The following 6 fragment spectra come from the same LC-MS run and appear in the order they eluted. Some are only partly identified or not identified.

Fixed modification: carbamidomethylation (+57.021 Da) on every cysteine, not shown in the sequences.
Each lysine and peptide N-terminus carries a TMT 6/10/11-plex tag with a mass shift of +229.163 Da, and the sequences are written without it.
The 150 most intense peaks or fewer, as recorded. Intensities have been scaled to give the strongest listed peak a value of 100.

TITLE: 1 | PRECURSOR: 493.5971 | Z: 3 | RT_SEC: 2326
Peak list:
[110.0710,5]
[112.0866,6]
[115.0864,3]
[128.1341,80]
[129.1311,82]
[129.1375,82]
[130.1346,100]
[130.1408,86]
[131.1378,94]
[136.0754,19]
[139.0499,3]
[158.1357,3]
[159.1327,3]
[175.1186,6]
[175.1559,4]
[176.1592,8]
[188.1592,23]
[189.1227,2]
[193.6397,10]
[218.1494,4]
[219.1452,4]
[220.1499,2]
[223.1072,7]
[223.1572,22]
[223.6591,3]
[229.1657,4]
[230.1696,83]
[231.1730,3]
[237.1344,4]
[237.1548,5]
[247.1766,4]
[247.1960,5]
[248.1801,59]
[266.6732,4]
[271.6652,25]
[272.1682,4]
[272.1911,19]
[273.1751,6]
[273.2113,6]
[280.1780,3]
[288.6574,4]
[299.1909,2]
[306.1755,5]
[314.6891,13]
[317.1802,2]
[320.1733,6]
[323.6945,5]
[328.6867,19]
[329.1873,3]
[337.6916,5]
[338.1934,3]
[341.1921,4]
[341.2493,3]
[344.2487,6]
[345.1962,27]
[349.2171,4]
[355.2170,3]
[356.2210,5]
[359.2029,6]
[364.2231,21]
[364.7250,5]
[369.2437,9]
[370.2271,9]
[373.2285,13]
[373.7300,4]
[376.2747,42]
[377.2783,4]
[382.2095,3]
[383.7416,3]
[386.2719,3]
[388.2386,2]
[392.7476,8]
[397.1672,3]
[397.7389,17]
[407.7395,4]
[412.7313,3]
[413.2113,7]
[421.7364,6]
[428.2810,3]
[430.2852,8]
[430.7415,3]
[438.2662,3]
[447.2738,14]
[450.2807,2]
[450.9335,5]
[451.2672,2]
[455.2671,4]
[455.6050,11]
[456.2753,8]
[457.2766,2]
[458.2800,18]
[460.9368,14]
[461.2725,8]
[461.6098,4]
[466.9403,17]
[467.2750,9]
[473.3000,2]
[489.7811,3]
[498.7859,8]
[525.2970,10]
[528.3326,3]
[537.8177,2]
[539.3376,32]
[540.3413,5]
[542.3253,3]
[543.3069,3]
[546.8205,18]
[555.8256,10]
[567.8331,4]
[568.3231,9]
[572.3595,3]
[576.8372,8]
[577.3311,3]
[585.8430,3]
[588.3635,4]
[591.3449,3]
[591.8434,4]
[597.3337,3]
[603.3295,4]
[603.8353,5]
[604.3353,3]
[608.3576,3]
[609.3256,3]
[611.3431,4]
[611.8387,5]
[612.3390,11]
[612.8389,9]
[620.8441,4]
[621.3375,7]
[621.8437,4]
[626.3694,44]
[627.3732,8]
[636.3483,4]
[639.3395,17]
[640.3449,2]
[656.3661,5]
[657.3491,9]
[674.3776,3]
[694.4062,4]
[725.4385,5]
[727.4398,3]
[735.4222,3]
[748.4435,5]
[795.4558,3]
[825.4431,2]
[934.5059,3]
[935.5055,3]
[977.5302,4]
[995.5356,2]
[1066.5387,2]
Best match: RSS(ph)NVSYK
ID confidence: 95%
Elemental formula: C55[13C]8H106N15[15N]2O21P | Monoisotopic mass: 1477.7696 Da
Interpreted peaks: 112.0866 -> imm. R-NH3 | 128.1341 -> reporter ion | 129.1311 -> reporter ion | 129.1375 -> reporter ion | 130.1346 -> reporter ion | 130.1408 -> reporter ion | 131.1378 -> reporter ion | 136.0754 -> imm. Y | 193.6397 -> b(1)^2 | 230.1696 -> intact tag | 231.1730 -> intact tag iso1 | 237.1548 -> b(2)^2 | 271.6652 -> b(3)-H3PO4^2 | 272.1682 -> b(3)-H3PO4^2 iso1 | 328.6867 -> b(4)-H3PO4^2 | 329.1873 -> b(4)-H3PO4^2 iso1 | 376.2747 -> y(1) | 377.2783 -> y(1) iso1 | 386.2719 -> b(1) | 421.7364 -> b(6)-H3PO4^2 | 456.2753 -> b(2)-NH3 | 457.2766 -> b(2)-NH3 iso1 | 460.9368 -> prec-H3PO4^3 | 461.2725 -> prec-H3PO4^3 iso1 | 461.6098 -> prec-H3PO4^3 iso2 | 473.3000 -> b(2) | 539.3376 -> y(2) | 540.3413 -> y(2) iso1 | 542.3253 -> b(3)-H3PO4 | 608.3576 -> y(3)-H2O | 626.3694 -> y(3) | 627.3732 -> y(3) iso1 | 656.3661 -> b(4)-H3PO4 | 725.4385 -> y(4) | 995.5356 -> y(7)-H3PO4

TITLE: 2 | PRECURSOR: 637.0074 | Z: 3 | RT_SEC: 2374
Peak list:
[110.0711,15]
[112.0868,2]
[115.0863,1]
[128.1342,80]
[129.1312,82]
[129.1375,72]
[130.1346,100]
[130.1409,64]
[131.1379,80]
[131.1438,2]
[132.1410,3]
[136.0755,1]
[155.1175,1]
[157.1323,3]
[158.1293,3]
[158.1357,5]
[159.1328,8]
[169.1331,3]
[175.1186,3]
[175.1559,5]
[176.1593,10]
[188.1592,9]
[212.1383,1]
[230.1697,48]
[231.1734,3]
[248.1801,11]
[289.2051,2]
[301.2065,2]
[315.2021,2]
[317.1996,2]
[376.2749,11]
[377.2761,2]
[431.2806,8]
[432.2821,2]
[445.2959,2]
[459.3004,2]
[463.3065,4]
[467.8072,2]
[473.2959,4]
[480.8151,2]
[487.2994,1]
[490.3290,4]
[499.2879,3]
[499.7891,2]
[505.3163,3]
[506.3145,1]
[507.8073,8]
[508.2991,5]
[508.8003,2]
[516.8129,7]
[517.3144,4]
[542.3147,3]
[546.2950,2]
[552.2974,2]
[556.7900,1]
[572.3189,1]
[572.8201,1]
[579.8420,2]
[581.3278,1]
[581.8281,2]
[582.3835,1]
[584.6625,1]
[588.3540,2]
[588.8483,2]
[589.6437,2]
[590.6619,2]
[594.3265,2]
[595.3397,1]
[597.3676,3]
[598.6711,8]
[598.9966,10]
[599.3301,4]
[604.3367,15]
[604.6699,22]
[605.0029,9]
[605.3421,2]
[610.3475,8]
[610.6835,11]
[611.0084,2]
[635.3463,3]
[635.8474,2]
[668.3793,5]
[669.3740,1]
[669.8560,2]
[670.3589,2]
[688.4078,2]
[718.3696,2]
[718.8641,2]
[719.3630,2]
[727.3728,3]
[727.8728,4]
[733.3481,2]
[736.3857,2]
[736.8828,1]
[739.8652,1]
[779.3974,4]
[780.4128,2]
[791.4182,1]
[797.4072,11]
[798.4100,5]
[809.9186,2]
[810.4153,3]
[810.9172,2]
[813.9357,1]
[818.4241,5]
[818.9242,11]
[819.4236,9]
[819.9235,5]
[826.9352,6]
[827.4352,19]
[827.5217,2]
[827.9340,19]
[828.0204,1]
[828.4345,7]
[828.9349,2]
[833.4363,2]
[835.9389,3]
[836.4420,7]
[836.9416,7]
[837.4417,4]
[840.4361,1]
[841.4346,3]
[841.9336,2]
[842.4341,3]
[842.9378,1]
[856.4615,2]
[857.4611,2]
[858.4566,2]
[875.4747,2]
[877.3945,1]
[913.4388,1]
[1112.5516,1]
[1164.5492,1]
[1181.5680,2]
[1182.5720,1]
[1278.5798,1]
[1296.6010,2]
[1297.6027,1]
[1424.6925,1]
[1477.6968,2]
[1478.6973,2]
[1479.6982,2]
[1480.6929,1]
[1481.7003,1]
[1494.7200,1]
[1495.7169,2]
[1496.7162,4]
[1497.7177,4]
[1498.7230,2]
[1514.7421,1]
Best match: SRS(ph)KDEYEK
ID confidence: 98%
Elemental formula: C71[13C]12H137N17[15N]3O28P | Monoisotopic mass: 1907.9962 Da
Interpreted peaks: 112.0868 -> imm. R-NH3 | 128.1342 -> reporter ion | 129.1312 -> reporter ion | 129.1375 -> reporter ion | 130.1346 -> reporter ion | 130.1409 -> reporter ion | 131.1379 -> reporter ion | 131.1438 -> reporter ion | 132.1410 -> reporter ion iso1 | 136.0755 -> imm. Y | 230.1697 -> intact tag | 231.1734 -> intact tag iso1 | 289.2051 -> a(1) | 317.1996 -> b(1) | 376.2749 -> y(1) | 377.2761 -> y(1) iso1 | 473.2959 -> b(2) | 487.2994 -> y(2)-H2O | 499.2879 -> b(4)^2 | 499.7891 -> b(4)^2 iso1 | 505.3163 -> y(2) | 507.8073 -> b(5)-H3PO4^2 | 542.3147 -> b(3)-H3PO4 | 556.7900 -> b(5)^2 | 572.3189 -> b(6)-H3PO4^2 | 572.8201 -> b(6)-H3PO4^2 iso1 | 604.3367 -> prec-H3PO4^3 | 604.6699 -> prec-H3PO4^3 iso1 | 605.0029 -> prec-H3PO4^3 iso2 | 605.3421 -> prec-H3PO4^3 iso3 | 635.3463 -> y(6)^2 | 635.8474 -> y(6)^2 iso1 | 668.3793 -> y(3) | 669.8560 -> y(7)-H3PO4^2 | 670.3589 -> y(7)-H3PO4^2 iso1 | 718.3696 -> b(8)-H3PO4^2 | 718.8641 -> y(7)^2 | 719.3630 -> y(7)^2 iso1 | 779.3974 -> y(4)-H2O | 780.4128 -> y(4)-NH3 | 797.4072 -> y(4) | 798.4100 -> y(4) iso1

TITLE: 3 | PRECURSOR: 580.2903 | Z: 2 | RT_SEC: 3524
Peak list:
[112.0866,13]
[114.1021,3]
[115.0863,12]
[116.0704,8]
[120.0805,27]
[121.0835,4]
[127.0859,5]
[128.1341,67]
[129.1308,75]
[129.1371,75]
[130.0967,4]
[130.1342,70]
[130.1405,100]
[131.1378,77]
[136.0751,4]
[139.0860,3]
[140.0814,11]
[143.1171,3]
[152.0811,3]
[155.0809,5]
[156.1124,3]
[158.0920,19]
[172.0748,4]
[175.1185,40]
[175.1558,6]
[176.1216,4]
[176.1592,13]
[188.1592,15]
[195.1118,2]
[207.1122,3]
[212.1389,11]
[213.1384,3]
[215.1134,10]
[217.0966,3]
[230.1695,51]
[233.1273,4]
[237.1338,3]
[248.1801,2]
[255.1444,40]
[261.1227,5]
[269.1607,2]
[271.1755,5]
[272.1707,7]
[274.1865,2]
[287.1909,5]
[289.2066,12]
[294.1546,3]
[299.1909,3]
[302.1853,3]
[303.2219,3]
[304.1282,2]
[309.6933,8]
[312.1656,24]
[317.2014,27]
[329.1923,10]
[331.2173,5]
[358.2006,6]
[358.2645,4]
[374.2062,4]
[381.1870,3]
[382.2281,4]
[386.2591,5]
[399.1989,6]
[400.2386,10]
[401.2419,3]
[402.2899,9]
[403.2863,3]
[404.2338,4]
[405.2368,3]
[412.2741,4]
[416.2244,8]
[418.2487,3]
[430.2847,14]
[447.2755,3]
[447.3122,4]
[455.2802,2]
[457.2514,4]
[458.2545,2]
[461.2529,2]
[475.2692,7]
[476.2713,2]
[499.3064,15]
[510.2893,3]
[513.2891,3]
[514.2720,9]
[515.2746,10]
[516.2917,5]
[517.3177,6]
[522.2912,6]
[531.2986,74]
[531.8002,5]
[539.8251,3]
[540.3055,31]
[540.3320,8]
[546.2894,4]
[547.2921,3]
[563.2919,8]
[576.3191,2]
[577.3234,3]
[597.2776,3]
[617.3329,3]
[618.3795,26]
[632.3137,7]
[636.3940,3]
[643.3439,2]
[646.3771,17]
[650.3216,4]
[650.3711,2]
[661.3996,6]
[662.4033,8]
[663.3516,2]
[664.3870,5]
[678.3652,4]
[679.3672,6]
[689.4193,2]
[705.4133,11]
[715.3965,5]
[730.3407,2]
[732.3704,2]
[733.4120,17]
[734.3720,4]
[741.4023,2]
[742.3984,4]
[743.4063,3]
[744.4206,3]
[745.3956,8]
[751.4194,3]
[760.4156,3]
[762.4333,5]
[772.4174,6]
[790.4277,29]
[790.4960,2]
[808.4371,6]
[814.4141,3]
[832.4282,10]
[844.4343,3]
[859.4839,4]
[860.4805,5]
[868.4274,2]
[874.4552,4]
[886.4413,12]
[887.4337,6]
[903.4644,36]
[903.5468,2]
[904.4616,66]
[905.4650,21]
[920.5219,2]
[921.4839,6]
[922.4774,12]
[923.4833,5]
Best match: SLS(ph)FSGPR
ID confidence: 95%
Elemental formula: C45[13C]4H80N12[15N]O17P | Monoisotopic mass: 1158.5637 Da
Interpreted peaks: 112.0866 -> imm. R-NH3 | 120.0805 -> imm. F | 121.0835 -> imm. F iso1 | 128.1341 -> reporter ion | 129.1308 -> reporter ion | 129.1371 -> reporter ion | 130.1342 -> reporter ion | 130.1405 -> reporter ion | 131.1378 -> reporter ion | 158.0920 -> y(1)-NH3 | 175.1185 -> y(1) | 176.1216 -> y(1) iso1 | 230.1695 -> intact tag | 255.1444 -> y(2)-NH3 | 272.1707 -> y(2) | 289.2066 -> a(1) | 312.1656 -> y(3)-NH3 | 317.2014 -> b(1) | 329.1923 -> y(3) | 399.1989 -> y(4)-NH3 | 402.2899 -> a(2) | 412.2741 -> b(2)-H2O | 416.2244 -> y(4) | 430.2847 -> b(2) | 499.3064 -> b(3)-H3PO4 | 531.2986 -> prec-H3PO4^2 | 531.8002 -> prec-H3PO4^2 iso1 | 563.2919 -> y(5) | 597.2776 -> b(3) | 632.3137 -> y(6)-H3PO4 | 646.3771 -> b(4)-H3PO4 | 733.4120 -> b(5)-H3PO4 | 745.3956 -> y(7)-H3PO4 | 790.4277 -> b(6)-H3PO4

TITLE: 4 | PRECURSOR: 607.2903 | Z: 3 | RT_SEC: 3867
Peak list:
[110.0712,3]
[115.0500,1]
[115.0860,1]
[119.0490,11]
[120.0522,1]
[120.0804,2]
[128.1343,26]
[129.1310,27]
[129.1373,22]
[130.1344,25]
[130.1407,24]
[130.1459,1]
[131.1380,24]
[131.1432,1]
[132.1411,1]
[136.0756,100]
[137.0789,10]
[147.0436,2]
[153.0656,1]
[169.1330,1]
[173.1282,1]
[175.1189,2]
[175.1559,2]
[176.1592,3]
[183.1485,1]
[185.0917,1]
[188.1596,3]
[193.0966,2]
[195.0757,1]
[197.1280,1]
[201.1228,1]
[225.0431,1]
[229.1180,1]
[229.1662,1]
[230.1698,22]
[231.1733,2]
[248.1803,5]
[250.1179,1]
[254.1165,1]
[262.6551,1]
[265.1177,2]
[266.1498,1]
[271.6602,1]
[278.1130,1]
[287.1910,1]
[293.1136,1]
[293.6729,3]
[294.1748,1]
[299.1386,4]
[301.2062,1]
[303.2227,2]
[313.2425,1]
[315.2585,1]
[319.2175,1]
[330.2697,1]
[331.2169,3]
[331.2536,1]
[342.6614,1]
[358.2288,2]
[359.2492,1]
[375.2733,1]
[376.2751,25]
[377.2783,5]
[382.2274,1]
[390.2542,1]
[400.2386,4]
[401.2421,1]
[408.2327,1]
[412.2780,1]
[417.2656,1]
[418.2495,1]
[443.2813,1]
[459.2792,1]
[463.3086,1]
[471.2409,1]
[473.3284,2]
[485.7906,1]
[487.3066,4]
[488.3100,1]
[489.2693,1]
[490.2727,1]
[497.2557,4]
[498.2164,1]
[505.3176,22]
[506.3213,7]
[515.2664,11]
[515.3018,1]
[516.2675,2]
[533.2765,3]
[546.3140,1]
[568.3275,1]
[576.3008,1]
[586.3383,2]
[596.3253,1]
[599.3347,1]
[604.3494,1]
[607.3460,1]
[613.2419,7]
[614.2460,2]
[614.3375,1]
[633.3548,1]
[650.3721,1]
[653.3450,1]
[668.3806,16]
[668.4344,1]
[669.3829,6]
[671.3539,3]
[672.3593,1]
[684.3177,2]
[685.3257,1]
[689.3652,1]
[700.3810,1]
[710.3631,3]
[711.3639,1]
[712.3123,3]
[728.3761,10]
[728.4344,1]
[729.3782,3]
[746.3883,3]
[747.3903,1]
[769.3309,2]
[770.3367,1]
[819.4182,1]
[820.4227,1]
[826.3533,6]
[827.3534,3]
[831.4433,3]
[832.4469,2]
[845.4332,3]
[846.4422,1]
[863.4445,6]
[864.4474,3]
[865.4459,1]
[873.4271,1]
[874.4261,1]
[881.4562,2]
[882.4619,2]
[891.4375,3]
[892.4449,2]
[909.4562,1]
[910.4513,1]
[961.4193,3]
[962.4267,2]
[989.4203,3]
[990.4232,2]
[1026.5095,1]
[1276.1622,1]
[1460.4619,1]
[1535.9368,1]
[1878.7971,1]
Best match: TS(ph)DVGGYYYEK
ID confidence: 98%
Elemental formula: C74[13C]8H121N14[15N]2O28P | Monoisotopic mass: 1818.8483 Da
Interpreted peaks: 115.0500 -> internal-GG | 128.1343 -> reporter ion | 129.1310 -> reporter ion | 129.1373 -> reporter ion | 130.1344 -> reporter ion | 130.1407 -> reporter ion | 130.1459 -> reporter ion | 131.1380 -> reporter ion | 131.1432 -> reporter ion | 132.1411 -> reporter ion iso1 | 136.0756 -> imm. Y | 137.0789 -> imm. Y iso1 | 230.1698 -> intact tag | 231.1733 -> intact tag iso1 | 265.1177 -> internal-YE-CO | 278.1130 -> internal-GGY | 293.1136 -> internal-YE | 303.2227 -> a(1) | 331.2169 -> b(1) | 359.2492 -> y(1)-NH3 | 376.2751 -> y(1) | 377.2783 -> y(1) iso1 | 400.2386 -> b(2)-H3PO4 | 401.2421 -> b(2)-H3PO4 iso1 | 487.3066 -> y(2)-H2O | 488.3100 -> y(2)-H2O iso1 | 498.2164 -> b(2) | 505.3176 -> y(2) | 506.3213 -> y(2) iso1 | 515.2664 -> b(3)-H3PO4 | 516.2675 -> b(3)-H3PO4 iso1 | 613.2419 -> b(3) | 614.2460 -> b(3) iso1 | 614.3375 -> b(4)-H3PO4 | 650.3721 -> y(3)-H2O | 668.3806 -> y(3) | 669.3829 -> y(3) iso1 | 671.3539 -> b(5)-H3PO4 | 672.3593 -> b(5)-H3PO4 iso1 | 684.3177 -> a(4) | 685.3257 -> a(4) iso1 | 712.3123 -> b(4) | 728.3761 -> b(6)-H3PO4 | 729.3782 -> b(6)-H3PO4 iso1 | 769.3309 -> b(5) | 770.3367 -> b(5) iso1 | 826.3533 -> b(6) | 827.3534 -> b(6) iso1 | 831.4433 -> y(4) | 832.4469 -> y(4) iso1 | 891.4375 -> b(7)-H3PO4 | 892.4449 -> b(7)-H3PO4 iso1 | 961.4193 -> a(7) | 962.4267 -> a(7) iso1 | 989.4203 -> b(7) | 990.4232 -> b(7) iso1

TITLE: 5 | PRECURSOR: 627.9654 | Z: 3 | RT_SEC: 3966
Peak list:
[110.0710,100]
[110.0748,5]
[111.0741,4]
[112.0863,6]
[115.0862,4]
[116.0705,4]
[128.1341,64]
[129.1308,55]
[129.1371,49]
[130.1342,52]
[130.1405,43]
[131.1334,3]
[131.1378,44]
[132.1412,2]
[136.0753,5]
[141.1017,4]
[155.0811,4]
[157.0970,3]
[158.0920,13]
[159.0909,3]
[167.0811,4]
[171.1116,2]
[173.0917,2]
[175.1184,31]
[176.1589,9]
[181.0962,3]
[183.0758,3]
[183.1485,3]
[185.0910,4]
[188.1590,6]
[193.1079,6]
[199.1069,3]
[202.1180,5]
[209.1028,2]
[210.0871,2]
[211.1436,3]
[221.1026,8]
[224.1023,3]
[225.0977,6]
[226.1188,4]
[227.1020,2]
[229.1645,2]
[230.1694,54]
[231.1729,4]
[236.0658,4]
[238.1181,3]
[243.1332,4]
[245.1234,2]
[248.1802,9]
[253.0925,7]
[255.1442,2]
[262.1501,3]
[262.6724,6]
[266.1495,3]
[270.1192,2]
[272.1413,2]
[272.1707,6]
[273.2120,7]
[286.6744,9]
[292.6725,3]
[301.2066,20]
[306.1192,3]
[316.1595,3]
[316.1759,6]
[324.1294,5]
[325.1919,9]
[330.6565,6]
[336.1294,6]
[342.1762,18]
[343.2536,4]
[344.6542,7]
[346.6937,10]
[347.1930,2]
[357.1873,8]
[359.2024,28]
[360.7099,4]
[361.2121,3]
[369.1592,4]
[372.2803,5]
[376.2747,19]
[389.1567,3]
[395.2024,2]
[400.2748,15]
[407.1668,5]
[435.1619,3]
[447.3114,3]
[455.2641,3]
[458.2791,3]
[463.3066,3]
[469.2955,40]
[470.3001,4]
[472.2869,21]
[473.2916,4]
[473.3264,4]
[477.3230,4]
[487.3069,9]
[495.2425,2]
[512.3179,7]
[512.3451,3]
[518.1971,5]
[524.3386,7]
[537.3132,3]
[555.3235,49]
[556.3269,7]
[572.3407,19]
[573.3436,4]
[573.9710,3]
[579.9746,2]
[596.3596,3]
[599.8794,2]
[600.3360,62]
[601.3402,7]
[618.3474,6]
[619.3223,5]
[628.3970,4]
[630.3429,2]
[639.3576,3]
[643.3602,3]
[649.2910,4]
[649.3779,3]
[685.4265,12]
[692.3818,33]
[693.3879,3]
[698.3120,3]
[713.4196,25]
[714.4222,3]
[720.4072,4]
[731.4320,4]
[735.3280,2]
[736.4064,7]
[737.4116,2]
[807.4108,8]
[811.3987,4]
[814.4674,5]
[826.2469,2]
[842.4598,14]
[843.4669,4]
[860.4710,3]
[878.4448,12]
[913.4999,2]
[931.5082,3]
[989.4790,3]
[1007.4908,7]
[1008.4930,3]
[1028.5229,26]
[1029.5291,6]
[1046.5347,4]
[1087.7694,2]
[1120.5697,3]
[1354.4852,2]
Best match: AVS(ph)MLEADHM(ox)LPSR
ID confidence: 99%
Elemental formula: C73[13C]4H130N20[15N]O27PS2 | Monoisotopic mass: 1880.8729 Da
Interpreted peaks: 110.0710 -> imm. H | 111.0741 -> imm. H iso1 | 112.0863 -> imm. R-NH3 | 128.1341 -> reporter ion | 129.1308 -> reporter ion | 129.1371 -> reporter ion | 130.1342 -> reporter ion | 130.1405 -> reporter ion | 131.1334 -> reporter ion | 131.1378 -> reporter ion | 132.1412 -> reporter ion iso1 | 157.0970 -> internal-PS-CO | 158.0920 -> y(1)-NH3 | 167.0811 -> internal-PS-H2O | 175.1184 -> y(1) | 183.1485 -> internal-LP-CO | 185.0910 -> internal-PS | 211.1436 -> internal-LP | 225.0977 -> internal-DH-CO | 230.1694 -> intact tag | 231.1729 -> intact tag iso1 | 243.1332 -> internal-LE | 245.1234 -> y(2)-NH3 | 253.0925 -> internal-DH | 262.1501 -> y(2) | 273.2120 -> a(1) | 301.2066 -> b(1) | 324.1294 -> internal-ADH | 342.1762 -> y(3)-NH3 | 359.2024 -> y(3) | 372.2803 -> a(2) | 400.2748 -> b(2) | 455.2641 -> y(4)-NH3 | 469.2955 -> b(3)-H3PO4 | 470.3001 -> b(3)-H3PO4 iso1 | 472.2869 -> y(4) | 473.2916 -> y(4) iso1 | 555.3235 -> y(5)-CH4SO | 556.3269 -> y(5)-CH4SO iso1 | 600.3360 -> b(4)-H3PO4 | 601.3402 -> b(4)-H3PO4 iso1 | 619.3223 -> y(5) | 692.3818 -> y(6)-CH4SO | 693.3879 -> y(6)-CH4SO iso1 | 698.3120 -> b(4) | 713.4196 -> b(5)-H3PO4 | 714.4222 -> b(5)-H3PO4 iso1 | 807.4108 -> y(7)-CH4SO | 811.3987 -> b(5) | 842.4598 -> b(6)-H3PO4 | 843.4669 -> b(6)-H3PO4 iso1 | 878.4448 -> y(8)-CH4SO | 913.4999 -> b(7)-H3PO4 | 1007.4908 -> y(9)-CH4SO | 1008.4930 -> y(9)-CH4SO iso1 | 1028.5229 -> b(8)-H3PO4 | 1029.5291 -> b(8)-H3PO4 iso1 | 1120.5697 -> y(10)-CH4SO

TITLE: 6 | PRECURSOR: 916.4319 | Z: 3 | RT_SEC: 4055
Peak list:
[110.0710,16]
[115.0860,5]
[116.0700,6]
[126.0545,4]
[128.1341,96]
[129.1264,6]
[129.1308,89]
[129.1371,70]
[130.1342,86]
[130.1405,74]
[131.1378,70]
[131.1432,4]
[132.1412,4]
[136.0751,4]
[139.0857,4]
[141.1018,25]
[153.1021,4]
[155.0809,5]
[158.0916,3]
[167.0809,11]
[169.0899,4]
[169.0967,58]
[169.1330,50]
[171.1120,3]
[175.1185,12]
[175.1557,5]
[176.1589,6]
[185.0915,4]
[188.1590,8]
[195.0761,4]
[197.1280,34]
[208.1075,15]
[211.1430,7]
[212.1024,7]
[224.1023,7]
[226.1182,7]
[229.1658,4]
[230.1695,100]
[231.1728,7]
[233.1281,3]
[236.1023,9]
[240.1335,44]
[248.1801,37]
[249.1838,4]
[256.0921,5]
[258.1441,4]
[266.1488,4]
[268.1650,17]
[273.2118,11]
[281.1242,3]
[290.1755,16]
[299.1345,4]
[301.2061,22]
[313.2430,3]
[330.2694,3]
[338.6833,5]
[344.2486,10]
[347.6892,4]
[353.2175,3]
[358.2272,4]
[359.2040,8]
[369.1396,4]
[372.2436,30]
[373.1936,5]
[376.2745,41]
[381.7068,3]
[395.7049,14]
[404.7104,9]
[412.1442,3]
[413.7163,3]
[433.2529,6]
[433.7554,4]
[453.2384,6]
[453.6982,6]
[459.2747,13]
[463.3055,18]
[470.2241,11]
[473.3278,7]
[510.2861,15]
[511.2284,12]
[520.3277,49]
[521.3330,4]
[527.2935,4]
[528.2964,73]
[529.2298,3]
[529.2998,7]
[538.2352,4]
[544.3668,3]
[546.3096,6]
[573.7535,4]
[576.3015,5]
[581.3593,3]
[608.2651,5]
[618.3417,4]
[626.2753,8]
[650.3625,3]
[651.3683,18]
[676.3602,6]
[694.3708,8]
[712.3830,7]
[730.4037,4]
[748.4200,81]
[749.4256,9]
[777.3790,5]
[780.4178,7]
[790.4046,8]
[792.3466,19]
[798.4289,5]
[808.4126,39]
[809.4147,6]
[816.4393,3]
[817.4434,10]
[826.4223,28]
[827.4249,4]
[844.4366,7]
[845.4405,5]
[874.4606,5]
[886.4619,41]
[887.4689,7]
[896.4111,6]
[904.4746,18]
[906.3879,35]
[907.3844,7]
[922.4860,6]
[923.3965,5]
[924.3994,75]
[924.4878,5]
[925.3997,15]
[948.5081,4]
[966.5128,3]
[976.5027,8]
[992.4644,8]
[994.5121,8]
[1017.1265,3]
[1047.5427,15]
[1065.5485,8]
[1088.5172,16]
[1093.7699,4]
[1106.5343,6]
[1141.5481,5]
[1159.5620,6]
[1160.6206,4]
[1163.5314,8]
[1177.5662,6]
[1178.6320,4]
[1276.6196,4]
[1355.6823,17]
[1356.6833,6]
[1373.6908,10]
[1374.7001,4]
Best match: AASS(ph)PSNPAALPVASDSS(ph)PMGSK
ID confidence: 75%
Alternative assignments: AASS(ph)PSNPAALPVAS(ph)DSSPMGSK, probability 10%; AASS(ph)PSNPAALPVASDS(ph)SPMGSK, probability 10%
Interpreted peaks, assuming the first: 128.1341 -> reporter ion | 129.1264 -> reporter ion | 129.1308 -> reporter ion | 129.1371 -> reporter ion | 130.1342 -> reporter ion | 130.1405 -> reporter ion | 131.1378 -> reporter ion | 131.1432 -> reporter ion | 132.1412 -> reporter ion iso1 | 141.1018 -> internal-PA-CO | 167.0809 -> internal-PS-H2O | 169.0967 -> internal-PA | 169.1330 -> internal-PV-CO | 171.1120 -> internal-VA | 185.0915 -> internal-PS | 197.1280 -> internal-PV | 211.1430 -> internal-LP | 212.1024 -> internal-NP | 230.1695 -> intact tag | 231.1728 -> intact tag iso1 | 240.1335 -> internal-PAA | 258.1441 -> internal-VAS | 268.1650 -> internal-PVA | 273.2118 -> a(1) | 281.1242 -> internal-PSN-H2O | 299.1345 -> internal-PSN | 301.2061 -> b(1) | 344.2486 -> a(2) | 353.2175 -> internal-PAAL | 372.2436 -> b(2) | 376.2745 -> y(1) | 459.2747 -> b(3) | 463.3055 -> y(2) | 470.2241 -> internal-PVASD | 520.3277 -> y(3) | 521.3330 -> y(3) iso1 | 528.2964 -> b(4)-H3PO4 | 529.2998 -> b(4)-H3PO4 iso1 | 608.2651 -> b(4)-H2O | 626.2753 -> b(4) | 651.3683 -> y(4) | 712.3830 -> b(6)-H3PO4 | 730.4037 -> y(5)-H2O | 748.4200 -> y(5) | 749.4256 -> y(5) iso1 | 792.3466 -> b(6)-H2O | 817.4434 -> y(6)-H3PO4 | 826.4223 -> b(7)-H3PO4 | 827.4249 -> b(7)-H3PO4 iso1 | 896.4111 -> a(7) | 904.4746 -> y(7)-H3PO4 | 906.3879 -> b(7)-H2O | 907.3844 -> b(7)-H2O iso1 | 924.3994 -> b(7) | 925.3997 -> b(7) iso1 | 994.5121 -> b(9)-H3PO4 | 1065.5485 -> b(10)-H3PO4 | 1106.5343 -> y(9)-H3PO4 | 1163.5314 -> b(10) | 1177.5662 -> y(10)-H3PO4 | 1178.6320 -> b(11)-H3PO4 | 1276.6196 -> b(11) | 1373.6908 -> y(12)-H3PO4 | 1374.7001 -> y(12)-H3PO4 iso1

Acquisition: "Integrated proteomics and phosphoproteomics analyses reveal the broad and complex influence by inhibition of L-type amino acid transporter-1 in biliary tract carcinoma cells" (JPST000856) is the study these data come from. Organism: Homo sapiens. Four biliary tract cancer cell lines were treated with the LAT1-specific inhibitor JPH203 to examine changes in protein expression and phosphorylation signalling. Treated and control samples of each cell line were labelled with tandem mass tags and analysed as whole proteome and as IMAC-enriched phosphoproteome, each labelled set split into several fractions. The sample: strain: KKU-213; material: biliary tract cancer cells; extract: IMAC phosphopeptide enrichment. Protein digestion was performed with trypsin. MS/MS acquired on Q Exactive.